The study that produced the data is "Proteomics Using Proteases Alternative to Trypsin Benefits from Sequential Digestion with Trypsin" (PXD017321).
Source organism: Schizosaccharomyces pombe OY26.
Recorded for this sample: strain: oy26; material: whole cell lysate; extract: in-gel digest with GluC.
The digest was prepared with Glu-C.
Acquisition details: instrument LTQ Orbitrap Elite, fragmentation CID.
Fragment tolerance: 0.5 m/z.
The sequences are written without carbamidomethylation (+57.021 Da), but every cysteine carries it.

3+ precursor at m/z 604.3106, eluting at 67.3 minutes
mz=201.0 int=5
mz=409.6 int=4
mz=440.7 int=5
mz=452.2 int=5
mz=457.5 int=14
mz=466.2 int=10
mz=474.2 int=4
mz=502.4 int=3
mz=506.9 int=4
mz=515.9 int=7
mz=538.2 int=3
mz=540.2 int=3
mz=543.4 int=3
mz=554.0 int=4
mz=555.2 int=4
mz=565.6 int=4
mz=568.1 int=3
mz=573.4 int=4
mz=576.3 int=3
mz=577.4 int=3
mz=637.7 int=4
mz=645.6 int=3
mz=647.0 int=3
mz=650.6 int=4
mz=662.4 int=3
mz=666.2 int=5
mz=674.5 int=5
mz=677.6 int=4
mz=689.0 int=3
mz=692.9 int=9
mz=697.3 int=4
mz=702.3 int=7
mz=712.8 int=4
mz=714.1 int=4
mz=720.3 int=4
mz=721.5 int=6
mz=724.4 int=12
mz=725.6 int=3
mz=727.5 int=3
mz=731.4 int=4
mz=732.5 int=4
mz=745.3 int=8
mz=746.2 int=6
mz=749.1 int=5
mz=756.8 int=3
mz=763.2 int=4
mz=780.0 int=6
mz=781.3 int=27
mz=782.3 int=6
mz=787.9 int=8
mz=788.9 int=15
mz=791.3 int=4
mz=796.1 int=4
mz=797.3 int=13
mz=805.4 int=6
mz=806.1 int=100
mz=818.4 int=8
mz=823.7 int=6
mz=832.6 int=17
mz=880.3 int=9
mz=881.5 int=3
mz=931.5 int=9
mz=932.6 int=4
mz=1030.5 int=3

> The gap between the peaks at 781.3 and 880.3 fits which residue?
The gap equals 99.0 and corresponds to valine (V), which has a residue mass of 99.1.

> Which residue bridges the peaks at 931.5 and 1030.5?
That is a gap of 99.0, so it matches valine (V) (residue mass 99.1).

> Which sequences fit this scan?
TVYRIGQLVDKESSSE (confident)

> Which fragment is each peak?
806.1 [y14 2+], 781.3 [y7], 832.6 [b15 2+], 788.9 [b14 2+], 457.5 [b8-H2O 2+ or b8-NH3 2+], 797.3 [y14-NH3 2+ or y14-H2O 2+], 724.4 [y13 2+], 466.2 [b8 2+], 692.9 [b12-H2O 2+], 931.5 [b8], 880.3 [y8], 745.3 [b13 2+], 818.4 [b7], 515.9 [b9 2+], 782.3 [y7 isotope], 666.2 [y6], 440.7 [y8 2+], 201.0 [b2], 573.4 [b10 2+], 763.2 [y7-H2O], 932.6 [b8 isotope], 538.2 [y5], 881.5 [y8 isotope], 1030.5 [b9]

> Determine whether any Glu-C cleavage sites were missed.
Missed cleavages: 1; C-terminal to E12.

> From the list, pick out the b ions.
b2, b7, b8, b9, b10, b13, b14 and b15.